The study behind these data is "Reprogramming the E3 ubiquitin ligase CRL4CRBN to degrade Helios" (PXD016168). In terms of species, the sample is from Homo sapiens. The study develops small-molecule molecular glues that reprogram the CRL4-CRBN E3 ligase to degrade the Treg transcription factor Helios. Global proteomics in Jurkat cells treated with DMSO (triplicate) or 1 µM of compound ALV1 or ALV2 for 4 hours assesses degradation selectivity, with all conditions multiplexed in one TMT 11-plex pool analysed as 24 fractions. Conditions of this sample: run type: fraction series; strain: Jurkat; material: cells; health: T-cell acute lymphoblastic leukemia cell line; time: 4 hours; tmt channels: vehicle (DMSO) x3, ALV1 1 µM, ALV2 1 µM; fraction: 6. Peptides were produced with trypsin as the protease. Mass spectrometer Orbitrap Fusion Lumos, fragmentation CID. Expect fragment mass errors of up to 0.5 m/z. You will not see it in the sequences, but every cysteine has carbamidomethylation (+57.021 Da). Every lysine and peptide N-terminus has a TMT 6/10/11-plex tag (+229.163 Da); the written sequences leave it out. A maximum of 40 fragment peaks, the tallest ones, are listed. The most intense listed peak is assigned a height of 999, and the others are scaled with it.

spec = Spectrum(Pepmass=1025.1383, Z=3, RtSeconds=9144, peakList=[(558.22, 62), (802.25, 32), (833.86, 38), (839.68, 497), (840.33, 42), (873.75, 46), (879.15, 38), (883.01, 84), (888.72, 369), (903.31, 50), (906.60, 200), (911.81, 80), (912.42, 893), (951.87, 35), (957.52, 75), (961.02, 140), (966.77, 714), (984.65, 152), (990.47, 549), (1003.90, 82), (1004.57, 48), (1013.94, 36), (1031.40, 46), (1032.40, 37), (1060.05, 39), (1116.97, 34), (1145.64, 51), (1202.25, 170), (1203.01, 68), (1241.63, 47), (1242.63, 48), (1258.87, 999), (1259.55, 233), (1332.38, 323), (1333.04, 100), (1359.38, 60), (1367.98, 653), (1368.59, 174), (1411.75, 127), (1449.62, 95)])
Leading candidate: TSEQLDQPISACCFNHNGNIFAYAS
Confidence: good
Runners-up: n/a
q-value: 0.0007
Protein: mRNA export factor RAE1 (RAE1, P78406)
Protein's organism: Homo sapiens
Cleavage: one end was not made by the enzyme
Order not fixed by the main ion series: T1-D6, P8-I9, A11-N19, A24-S25
Marked peaks: 558.22 = y5; 873.75 = y15²⁺; 903.31 = b6; 1031.40 = b7; 1032.40 = b7+i; 1202.25 = b19²⁺; 1241.63 = b9; 1258.87 = b20²⁺; 1332.38 = b21²⁺; 1367.98 = b22²⁺; 1449.62 = b23²⁺